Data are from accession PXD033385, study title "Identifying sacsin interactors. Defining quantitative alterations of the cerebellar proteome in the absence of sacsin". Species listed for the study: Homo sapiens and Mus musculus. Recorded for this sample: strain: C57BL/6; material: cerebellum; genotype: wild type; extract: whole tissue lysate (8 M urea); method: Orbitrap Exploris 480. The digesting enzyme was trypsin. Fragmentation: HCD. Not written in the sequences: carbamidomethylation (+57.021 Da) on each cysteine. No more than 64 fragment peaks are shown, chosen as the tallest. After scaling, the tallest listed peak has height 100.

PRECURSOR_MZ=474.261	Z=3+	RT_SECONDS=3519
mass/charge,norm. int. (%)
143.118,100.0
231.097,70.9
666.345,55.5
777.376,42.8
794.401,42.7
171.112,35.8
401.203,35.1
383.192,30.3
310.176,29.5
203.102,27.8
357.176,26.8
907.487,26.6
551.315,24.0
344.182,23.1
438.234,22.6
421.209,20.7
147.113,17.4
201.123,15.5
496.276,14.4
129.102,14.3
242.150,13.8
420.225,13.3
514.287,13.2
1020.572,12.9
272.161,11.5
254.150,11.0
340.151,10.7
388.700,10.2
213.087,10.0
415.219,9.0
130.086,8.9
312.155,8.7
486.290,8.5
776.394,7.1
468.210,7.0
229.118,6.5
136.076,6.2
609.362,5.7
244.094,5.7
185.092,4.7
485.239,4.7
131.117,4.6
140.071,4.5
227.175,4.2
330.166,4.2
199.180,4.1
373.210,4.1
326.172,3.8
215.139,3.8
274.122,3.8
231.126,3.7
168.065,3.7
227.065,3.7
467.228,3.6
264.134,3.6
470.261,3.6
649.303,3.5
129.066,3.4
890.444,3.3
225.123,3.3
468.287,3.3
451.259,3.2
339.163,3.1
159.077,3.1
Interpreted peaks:
m/z 129.102: y1-18
m/z 130.086: y1-17
m/z 136.076: imm(Y)
m/z 143.118: a2
m/z 147.113: y1
m/z 171.112: b2
m/z 199.180: IL-28 internal
m/z 201.123: VT internal
m/z 203.102: TE-28 internal
m/z 213.087: TE-18 internal
m/z 227.175: IL internal
m/z 229.118: DI internal
m/z 231.097: TE internal
m/z 242.150: LQ internal
m/z 244.094: QD internal
m/z 254.150: b3-18
m/z 272.161: b3
m/z 310.176: y2
m/z 312.155: VTE-18 internal
m/z 326.172: TEI-18 internal
m/z 330.166: VTE internal
m/z 344.182: TEI internal
m/z 357.176: LQD internal
m/z 373.210: a4
m/z 383.192: b4-18
m/z 388.700: y6-18(2+)
m/z 401.203: b4
m/z 420.225: y3-18
m/z 421.209: y3-17
m/z 438.234: y3
m/z 470.261: ILQD internal
m/z 486.290: a5
m/z 496.276: b5-18
m/z 514.287: b5
m/z 551.315: y4
m/z 609.362: b6-18
m/z 666.345: y5
m/z 776.394: y6-18
m/z 777.376: y6-17
m/z 794.401: y6
m/z 907.487: y7
m/z 1020.572: y8
Peptide call: AVTEILQDIQYK
Confidence: secure
Also possible: none
Elemental formula: C64H105N15O21
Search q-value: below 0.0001
Precursor neutral mass: 1419.761 Da
Residues whose order the peaks leave open: A1-V2